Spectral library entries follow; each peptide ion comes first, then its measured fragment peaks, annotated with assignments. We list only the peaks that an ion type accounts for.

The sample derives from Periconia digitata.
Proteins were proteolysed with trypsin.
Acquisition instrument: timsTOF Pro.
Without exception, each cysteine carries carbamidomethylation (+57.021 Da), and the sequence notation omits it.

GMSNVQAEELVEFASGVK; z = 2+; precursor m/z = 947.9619
276.10 | 1 b3; 429.20 | 2 int(SNVQ); 461.27 | 3 y5; 472.18 | 3 b5-17; 489.21 | 9 b5; 600.24 | 4 b6-17; 608.34 | 4 y6; 617.27 | 8 b6;
688.30 | 8 b7; 737.37 | 12 y7; 801.90 | 2 y15-17(2+); 836.45 | 13 y8; 938.96 | 1 precursor-18(2+); 1059.47 | 4 b10; 1078.57 | 5 y10; 1158.55 | 1 b11;
1207.61 | 11 y11; 1278.66 | 3 y12; 1287.58 | 2 b12; 1389.69 | 2 y13-17; 1406.71 | 10 y13; 1894.91 | 100 precursor
Estimated probability: 99%

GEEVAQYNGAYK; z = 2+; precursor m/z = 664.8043
298.10 | 1 b3-18; 316.11 | 11 b3; 381.20 | 1 y3; 397.16 | 1 b4-18; 415.18 | 8 b4; 438.23 | 3 y4; 449.20 | 2 y8-17(2+); 486.21 | 6 b5;
498.74 | 1 y9-17(2+); 535.24 | 2 y5-17; 552.27 | 9 y5; 614.28 | 4 b6; 715.33 | 39 y6; 777.34 | 3 b7; 826.37 | 13 y7-17; 843.39 | 53 y7;
897.41 | 8 y8-17; 914.43 | 100 y8; 1013.50 | 20 y9; 1019.43 | 3 b10; 1124.53 | 5 y10-18; 1142.54 | 11 y10
Estimated probability: 99%

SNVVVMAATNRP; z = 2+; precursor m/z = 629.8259
202.08 | 2 b2; 214.12 | 1 int(NV); 273.15 | 3 a3; 301.15 | 12 b3; 386.21 | 3 y3; 400.21 | 26 b4; 482.26 | 2 b5-17; 487.26 | 7 y4;
499.29 | 6 b5; 520.29 | 1 y10-18(2+); 558.30 | 26 y5; 612.30 | 6 y6-17; 621.32 | 5 precursor-17(2+); 683.35 | 2 b7-18; 701.35 | 5 b7; 742.36 | 3 y7-18;
760.37 | 93 y7; 772.39 | 4 b8; 841.43 | 2 y8-18; 842.41 | 4 y8-17; 859.44 | 100 y8; 958.51 | 66 y9; 1057.58 | 12 y10
Estimated probability: 99%

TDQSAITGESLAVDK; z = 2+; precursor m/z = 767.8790
262.14 | 3 y2; 345.13 | 3 b3; 361.21 | 4 y3; 401.20 | 2 y8-17(2+); 414.16 | 3 b4-18; 432.17 | 2 b4; 432.24 | 12 y4; 485.19 | 13 b5-18;
503.20 | 23 b5; 545.32 | 7 y5; 588.30 | 10 a6; 616.29 | 20 b6; 632.35 | 9 y6; 651.33 | 7 y13-17(2+); 689.34 | 4 a7; 699.33 | 3 b7-18;
717.34 | 11 b7; 756.34 | 2 b8-18; 761.40 | 6 y7; 774.36 | 2 b8; 818.42 | 59 y8; 901.46 | 3 y9-18; 903.40 | 7 b9; 919.47 | 87 y9;
990.44 | 3 b10; 1032.55 | 57 y10; 1103.59 | 18 y11; 1172.60 | 4 y12-18; 1174.55 | 5 b12; 1190.62 | 24 y12; 1255.61 | 1 b13-18; 1273.61 | 2 b13;
1300.66 | 9 y13-18; 1318.67 | 34 y13; 1534.75 | 100 precursor
Estimated probability: 99%